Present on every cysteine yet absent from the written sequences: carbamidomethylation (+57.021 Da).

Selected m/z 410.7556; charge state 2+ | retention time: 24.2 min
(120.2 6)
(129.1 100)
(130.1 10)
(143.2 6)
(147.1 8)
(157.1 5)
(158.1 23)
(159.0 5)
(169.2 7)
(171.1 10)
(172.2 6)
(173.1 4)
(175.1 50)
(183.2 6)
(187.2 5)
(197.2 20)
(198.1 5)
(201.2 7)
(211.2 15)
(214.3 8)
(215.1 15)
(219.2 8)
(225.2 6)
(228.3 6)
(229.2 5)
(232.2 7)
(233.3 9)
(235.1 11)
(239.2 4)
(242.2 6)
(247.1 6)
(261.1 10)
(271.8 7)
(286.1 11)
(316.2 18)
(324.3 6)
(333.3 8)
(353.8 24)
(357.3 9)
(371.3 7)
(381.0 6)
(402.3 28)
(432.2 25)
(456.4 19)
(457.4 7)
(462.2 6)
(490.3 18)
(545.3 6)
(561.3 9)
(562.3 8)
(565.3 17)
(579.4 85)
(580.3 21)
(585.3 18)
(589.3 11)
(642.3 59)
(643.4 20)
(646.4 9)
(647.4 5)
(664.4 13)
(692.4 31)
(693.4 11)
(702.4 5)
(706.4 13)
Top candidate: KIFVTGR
Conf.: confident
Competing matches: n/a
Molecular formula: C38H65N11O9; Theoretical neutral mass: 819.4967 Da; Precursor mass error: -0.0 ppm; Observed mass: 819.497 Da; Order taken from the database: none
Ion assignments: y(1) at 175.1 | y(2) at 232.2 | y(3) at 333.3 | y(4) at 432.2 | y(5) at 579.4 | y(6) at 692.4 | b(2) at 242.2 | b(5) at 589.3 | b(6) at 646.4 | y(1)-H2O at 157.1 | y(2)-NH3 at 215.1 | y(3)-NH3 at 316.2 | y(5)-H2O at 561.3 | b(2)-NH3 at 225.2 | b(3)-H2O at 371.3 | Imm-F at 120.2 | y(5) M+1 at 580.3 | y(6) M+1 at 693.4

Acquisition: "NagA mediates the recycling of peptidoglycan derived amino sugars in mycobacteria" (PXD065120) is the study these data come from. Biological source: Mycolicibacterium smegmatis. Sample details: material: whole cells; medium: Middlebrook 7H9; time: mid-exponential phase (OD600 0.8); genotype: wild type. Protease used: trypsin. The instrument was Orbitrap Fusion. Fragments were measured at unit resolution, so match them within 0.5 m/z.